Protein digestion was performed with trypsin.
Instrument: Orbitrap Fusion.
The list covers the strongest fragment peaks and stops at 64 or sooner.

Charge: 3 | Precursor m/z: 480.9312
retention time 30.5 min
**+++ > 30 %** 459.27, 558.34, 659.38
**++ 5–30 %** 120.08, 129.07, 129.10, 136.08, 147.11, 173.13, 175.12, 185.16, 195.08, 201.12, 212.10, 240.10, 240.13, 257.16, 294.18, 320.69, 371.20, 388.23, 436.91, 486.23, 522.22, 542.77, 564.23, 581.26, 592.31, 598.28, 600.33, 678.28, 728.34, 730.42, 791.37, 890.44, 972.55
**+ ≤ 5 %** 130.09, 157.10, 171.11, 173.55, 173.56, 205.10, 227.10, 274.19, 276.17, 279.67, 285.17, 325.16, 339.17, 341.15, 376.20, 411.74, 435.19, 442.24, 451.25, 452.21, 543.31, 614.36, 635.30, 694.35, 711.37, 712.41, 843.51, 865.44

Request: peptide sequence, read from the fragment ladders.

The precursor is at m/z 480.9312, its charge is 3+, and its neutral mass is 1439.772 Da.

With water plus a proton (19.018) as the starting point, the y ladder from the C-terminus reads:
y1 175.12: +156.10 = R
y2 274.19: +99.07 = V
y3 388.23: +114.04 = N
y4 459.27: +71.04 = A
y5 558.34: +99.07 = V
y6 659.38: +101.04 = T
y7 730.42: +71.04 = A
y8 843.51: +113.09 = L/I
y9 972.55: +129.04 = E
Last y ion to whole peptide (MH+): 468.23 = an unassigned stretch

b series, read from the N-terminus, beginning at a proton (1.007):
b2 212.10: +211.09 = possibly N + P
b3 341.15: +129.05 = E
b5 598.28: +257.13 = possibly A + W, or E + K, or R + T
b6 711.37: +113.09 = L/I

The complement of y 972.55 lies 128.09 from b 341.15: K

Result: {211.09}EKELATVANVR, incomplete where a mass is shown. Read L as L or I.

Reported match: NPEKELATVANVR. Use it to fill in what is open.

Gap 211.09 -> NP (211.096)
Its calculated mass is 1439.773 Da, and the precursor gives 1439.772.

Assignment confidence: almost certain, 99%
Fragment ions: 175.12 (y1+), 274.19 (y2+), 388.23 (y3+), 459.27 (y4+), 558.34 (y5+), 279.67 (y5++), 659.38 (y6+), 730.42 (y7+), 843.51 (y8+), 972.55 (y9+), 212.10 (b2+), 341.15 (b3+), 598.28 (b5+), 711.37 (b6+), 257.16 (y2-NH3+), 371.20 (y3-NH3+), 442.24 (y4-NH3+), 712.41 (y7-H2O+), 195.08 (b2-NH3+), 452.21 (b4-NH3+), 581.26 (b5-NH3+), 694.35 (b6-NH3+), 865.44 (b8-H2O+), 171.11 (int VA), 173.13 (int TV-CO), 201.12 (int TV), 227.10 (int PE)